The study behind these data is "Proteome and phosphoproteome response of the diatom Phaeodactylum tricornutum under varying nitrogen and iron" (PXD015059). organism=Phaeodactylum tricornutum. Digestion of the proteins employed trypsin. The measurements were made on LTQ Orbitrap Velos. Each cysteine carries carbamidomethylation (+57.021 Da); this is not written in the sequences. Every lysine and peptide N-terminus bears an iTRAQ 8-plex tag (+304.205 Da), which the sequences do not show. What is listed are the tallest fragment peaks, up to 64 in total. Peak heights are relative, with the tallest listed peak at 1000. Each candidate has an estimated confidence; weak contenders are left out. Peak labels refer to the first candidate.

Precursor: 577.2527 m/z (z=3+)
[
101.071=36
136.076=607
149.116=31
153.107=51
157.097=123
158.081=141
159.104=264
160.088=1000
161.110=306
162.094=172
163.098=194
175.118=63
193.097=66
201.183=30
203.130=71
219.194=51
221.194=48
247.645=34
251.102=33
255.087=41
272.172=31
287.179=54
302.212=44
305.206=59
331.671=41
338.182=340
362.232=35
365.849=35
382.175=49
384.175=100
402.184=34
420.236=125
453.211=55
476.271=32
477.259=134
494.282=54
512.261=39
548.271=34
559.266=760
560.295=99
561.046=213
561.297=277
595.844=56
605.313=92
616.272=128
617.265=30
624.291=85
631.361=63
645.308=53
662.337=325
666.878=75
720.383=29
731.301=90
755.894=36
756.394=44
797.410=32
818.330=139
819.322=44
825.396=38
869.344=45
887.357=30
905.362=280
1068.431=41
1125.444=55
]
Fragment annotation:
imm(Q)	101.071
imm(Y)	136.076
y1+	175.118
y2+	338.182
b1+	420.236
y3+	453.211
b2+	477.259
b3+	605.313
y4+	616.272
b4-NH3+	645.308
b4+	662.337
y5+	731.301
a5+	797.410
y6+	818.330
b5+	825.396
y7-H2O+	887.357
y7+	905.362
y8+	1068.431
y9+	1125.444
Best candidate: N(deam)GQGYSSDYDYR, probability 99%
Theoretical neutral mass: 1728.7534 Da; Matched intensity: 34%; Source protein: Photosystem II Psb31 protein domain-containing protein (PTTT1_LOCUS8987, A0A8J9SXJ5); Species: Phaeodactylum tricornutum; Order not shown by the fragments: none